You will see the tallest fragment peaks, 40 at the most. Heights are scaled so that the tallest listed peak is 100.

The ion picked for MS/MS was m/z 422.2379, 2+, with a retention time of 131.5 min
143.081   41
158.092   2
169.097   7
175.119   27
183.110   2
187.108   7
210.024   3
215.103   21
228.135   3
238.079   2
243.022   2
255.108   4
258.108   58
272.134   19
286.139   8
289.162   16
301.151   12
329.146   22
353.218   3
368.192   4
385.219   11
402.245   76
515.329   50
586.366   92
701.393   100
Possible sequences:
1. (carb)-VDAILNR (good)
PTMs: carbamylation on the N-terminus | Calculated monoisotopic mass: 842.4610 Da | Precursor error: +0.3 ppm | Matched intensity: 89% | Bonds covered: 6 of 6 | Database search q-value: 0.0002 | Protein's organism: Homo sapiens | Precursor neutral mass: 842.461 Da | Order not fixed by the main ion series: none
Fragment matches: b(1) 143.081 | y(1)-NH3 158.092 | y(1) 175.119 | LN internal 228.135 | b(2) 258.108 | y(2)-NH3 272.134 | y(2) 289.162 | a(3) 301.151 | b(3) 329.146 | y(3)-NH3 385.219 | y(3) 402.245 | y(4) 515.329 | y(5) 586.366 | y(6) 701.393

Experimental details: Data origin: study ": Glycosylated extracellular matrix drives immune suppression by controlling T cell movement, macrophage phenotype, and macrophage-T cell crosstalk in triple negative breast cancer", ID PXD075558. Species of origin: Homo sapiens. Digestion: trypsin. Spectrometer: Q Exactive.